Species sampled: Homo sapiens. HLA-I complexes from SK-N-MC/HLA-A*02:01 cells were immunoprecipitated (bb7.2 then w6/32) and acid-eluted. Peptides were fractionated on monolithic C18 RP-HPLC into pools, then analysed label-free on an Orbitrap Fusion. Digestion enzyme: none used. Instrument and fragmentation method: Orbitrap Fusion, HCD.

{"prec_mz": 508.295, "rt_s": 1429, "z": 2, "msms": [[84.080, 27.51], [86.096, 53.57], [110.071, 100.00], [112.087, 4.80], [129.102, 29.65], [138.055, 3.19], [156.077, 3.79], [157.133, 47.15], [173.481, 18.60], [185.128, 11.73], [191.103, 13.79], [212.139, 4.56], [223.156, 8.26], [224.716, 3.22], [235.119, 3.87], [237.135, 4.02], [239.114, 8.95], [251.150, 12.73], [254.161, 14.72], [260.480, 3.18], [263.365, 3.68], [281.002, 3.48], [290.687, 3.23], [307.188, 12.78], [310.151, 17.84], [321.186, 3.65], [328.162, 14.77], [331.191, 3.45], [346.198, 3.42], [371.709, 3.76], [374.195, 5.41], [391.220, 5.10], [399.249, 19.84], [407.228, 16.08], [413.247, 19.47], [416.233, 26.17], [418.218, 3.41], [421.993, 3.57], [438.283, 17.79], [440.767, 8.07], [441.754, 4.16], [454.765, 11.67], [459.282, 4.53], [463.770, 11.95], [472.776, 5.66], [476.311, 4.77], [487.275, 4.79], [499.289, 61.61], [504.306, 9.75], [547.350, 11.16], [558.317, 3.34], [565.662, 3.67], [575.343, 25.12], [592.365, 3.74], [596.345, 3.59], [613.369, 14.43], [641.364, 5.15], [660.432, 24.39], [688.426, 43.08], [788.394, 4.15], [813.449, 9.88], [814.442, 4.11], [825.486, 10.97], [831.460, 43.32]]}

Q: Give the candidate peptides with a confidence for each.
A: ALPRHLHTA (confident, 99%)

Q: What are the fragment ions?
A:
- 191.103: y2
- 328.162: y3
- 831.460: y7
- 416.233: y7++
- 472.776: y8++
- 185.128: b2
- 438.283: b4
- 575.343: b5
- 688.426: b6
- 825.486: b7
- 413.247: b7++
- 463.770: b8++
- 310.151: y3-H2O
- 813.449: y7-H2O
- 407.228: y7-H2O++
- 558.317: b5-NH3
- 454.765: b8-H2O++
- 157.133: a2
- 547.350: a5
- 660.432: a6
- 499.289: precursor-H2O++
- 223.156: internal-HL-CO
- 239.114: internal-HT
- 251.150: internal-HL
- 254.161: internal-PR
- 391.220: internal-PRH
- 504.306: internal-LPRH
- 641.364: internal-PRHLH
- 86.096: imm L/I
- 110.071: imm H
- 112.087: imm R-NH3

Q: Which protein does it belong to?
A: DnaJ homolog subfamily C member 13 (DNAJC13, O75165), residues 609 to 617.

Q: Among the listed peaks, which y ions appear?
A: y2, y3, y7 and y8.

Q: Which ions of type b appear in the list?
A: b2, b4, b5, b6, b7 and b8.

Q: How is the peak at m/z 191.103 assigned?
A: m/z 191.103 corresponds to y2, i.e. the last 2 residues (TA), charge 1+.